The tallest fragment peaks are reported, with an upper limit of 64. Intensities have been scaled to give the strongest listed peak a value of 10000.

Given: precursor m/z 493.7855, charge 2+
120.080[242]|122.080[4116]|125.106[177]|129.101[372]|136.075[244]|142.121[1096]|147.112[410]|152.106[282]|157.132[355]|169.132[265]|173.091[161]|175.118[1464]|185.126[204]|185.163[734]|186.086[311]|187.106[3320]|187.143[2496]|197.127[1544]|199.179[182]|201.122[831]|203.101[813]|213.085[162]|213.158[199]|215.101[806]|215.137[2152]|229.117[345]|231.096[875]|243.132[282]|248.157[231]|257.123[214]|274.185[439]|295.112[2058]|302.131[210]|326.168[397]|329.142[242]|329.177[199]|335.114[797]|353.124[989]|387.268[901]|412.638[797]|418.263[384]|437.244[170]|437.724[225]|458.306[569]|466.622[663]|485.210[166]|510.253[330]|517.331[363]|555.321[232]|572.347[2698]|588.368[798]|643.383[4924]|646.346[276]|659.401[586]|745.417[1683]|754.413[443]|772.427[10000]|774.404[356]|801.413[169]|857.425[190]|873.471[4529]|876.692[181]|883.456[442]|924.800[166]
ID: LTEANALVR (very strong, 99%)
Modified residues: none
Monoisotopic mass: 985.5556 Da
Matched intensity: 59%
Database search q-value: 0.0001
Measured neutral mass: 985.556 Da
Ion assignments: 157.132 [int(AL-28)] | 175.118 [y1] | 185.126 [int(AL)] | 185.163 [int(LV-28)] | 186.086 [int(AN)] | 187.143 [a2] | 197.127 [b2-18] | 203.101 [int(TE-28)] | 213.085 [int(TE-18)] | 213.158 [int(LV)] | 215.137 [b2] | 231.096 [int(TE)] | 257.123 [int(ANA)] | 274.185 [y2] | 302.131 [int(TEA)] | 326.168 [b3-18] | 387.268 [y3] | 437.244 [y8^2] | 458.306 [y4] | 555.321 [y5-17] | 572.347 [y5] | 643.383 [y6] | 754.413 [y7-18] | 772.427 [y7] | 873.471 [y8]

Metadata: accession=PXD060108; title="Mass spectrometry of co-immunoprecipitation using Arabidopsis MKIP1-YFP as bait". Organism of origin: Arabidopsis thaliana. Recorded for this sample: strain: Col-0; extract: anti-YFP co-immunoprecipitate. Enzyme: trypsin. The mass spectrometer used for acquisition was Q Exactive. The software merged each recognised isotope cluster into one peak at charge 1.